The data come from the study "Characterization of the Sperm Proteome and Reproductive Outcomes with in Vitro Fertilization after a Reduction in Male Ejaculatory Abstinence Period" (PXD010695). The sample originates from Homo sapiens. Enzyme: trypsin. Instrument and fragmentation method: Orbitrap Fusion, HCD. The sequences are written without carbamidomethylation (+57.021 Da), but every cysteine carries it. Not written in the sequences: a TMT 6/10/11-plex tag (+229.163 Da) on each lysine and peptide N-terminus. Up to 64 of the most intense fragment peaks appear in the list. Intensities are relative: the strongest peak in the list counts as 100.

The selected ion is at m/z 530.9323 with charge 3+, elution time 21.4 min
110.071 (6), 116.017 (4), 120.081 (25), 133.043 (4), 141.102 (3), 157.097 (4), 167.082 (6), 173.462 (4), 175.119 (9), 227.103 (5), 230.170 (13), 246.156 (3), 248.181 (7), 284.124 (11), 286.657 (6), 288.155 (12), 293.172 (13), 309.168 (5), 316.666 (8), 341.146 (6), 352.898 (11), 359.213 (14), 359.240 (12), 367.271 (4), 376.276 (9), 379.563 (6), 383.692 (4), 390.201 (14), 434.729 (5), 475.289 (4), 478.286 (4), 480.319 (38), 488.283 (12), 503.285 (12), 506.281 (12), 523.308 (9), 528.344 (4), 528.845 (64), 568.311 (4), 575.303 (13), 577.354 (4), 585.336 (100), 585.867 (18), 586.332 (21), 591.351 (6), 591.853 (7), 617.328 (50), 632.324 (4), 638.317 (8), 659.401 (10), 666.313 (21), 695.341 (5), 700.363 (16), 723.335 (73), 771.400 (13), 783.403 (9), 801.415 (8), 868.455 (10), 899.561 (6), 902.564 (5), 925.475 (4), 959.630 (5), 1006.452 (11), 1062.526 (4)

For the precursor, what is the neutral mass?
1589.775 Da, calculated as (m/z − 1.00728) × 3.

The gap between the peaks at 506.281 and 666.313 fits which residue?
Taking the difference yields 160.032, in agreement with cysteine (C) with carbamidomethylation, residue mass 160.031.

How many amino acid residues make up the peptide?
Its length is 12 residues.

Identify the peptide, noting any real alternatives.
EFCGPADPEIAR (very high, 99%)

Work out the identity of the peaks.
imm F	120.081
imm C(cam)	133.043
y1	175.119
PE internal	227.103
tag ion	230.170
y2	246.156
PAD internal	284.124
y5 2+	293.172
GPAD internal	341.146
b1	359.213
y3	359.240
y8 2+	434.729
a2	478.286
y4	488.283
b2	506.281
y5-NH3	568.311
y5	585.336
a3	638.317
b3	666.313
a4	695.341
y6	700.363
b4	723.335
y7	771.400
y8	868.455
y9	925.475
b7	1006.452
Probable co-eluting peptide: CLNPSFNPPEKK, charge 4, m/z 530.31; its peaks: y1 376.276, b2 503.285, b3 617.328, b5 801.415, y4 959.630, b7 1062.526